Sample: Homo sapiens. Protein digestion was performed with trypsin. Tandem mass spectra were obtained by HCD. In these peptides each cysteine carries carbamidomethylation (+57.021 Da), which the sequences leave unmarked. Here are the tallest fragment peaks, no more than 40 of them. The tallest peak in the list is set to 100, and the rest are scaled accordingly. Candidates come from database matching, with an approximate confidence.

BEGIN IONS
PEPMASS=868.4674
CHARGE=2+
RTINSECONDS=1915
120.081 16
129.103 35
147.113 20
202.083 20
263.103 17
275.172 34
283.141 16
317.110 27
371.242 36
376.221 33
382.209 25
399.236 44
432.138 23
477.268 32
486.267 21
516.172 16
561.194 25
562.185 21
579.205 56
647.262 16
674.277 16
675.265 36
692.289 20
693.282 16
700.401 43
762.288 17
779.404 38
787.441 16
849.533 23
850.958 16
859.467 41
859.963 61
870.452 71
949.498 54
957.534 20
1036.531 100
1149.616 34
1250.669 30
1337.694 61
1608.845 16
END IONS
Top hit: KGNVSTISGLSSQTTGAK
Assignment confidence: 0.99
PTMs: none
Calculated mass: 1734.9112 Da
Mass error: +5.2 ppm
Share of listed intensity explained: 60%
Bond coverage: 10 of 17
Protein: Neurobeachin (NBEA, Q8NFP9)
Protein's organism: Homo sapiens
Order not fixed by the main ion series: K1-V4, G9-L10, S11-Q13, G16-A17
Matched peaks:
y1	147.113
y3	275.172
y4	376.221
y5	477.268
y10	949.498
y11	1036.531
y12	1149.616
y13	1250.669
y14	1337.694
b4	399.236
b5	486.267
b7	700.401
b8	787.441
b10	957.534
y1-H2O	129.103
b3-NH3	283.141
b4-NH3	382.209
a4	371.242
p-H2O(2+)	859.467
p-H2O(2+)+i	859.963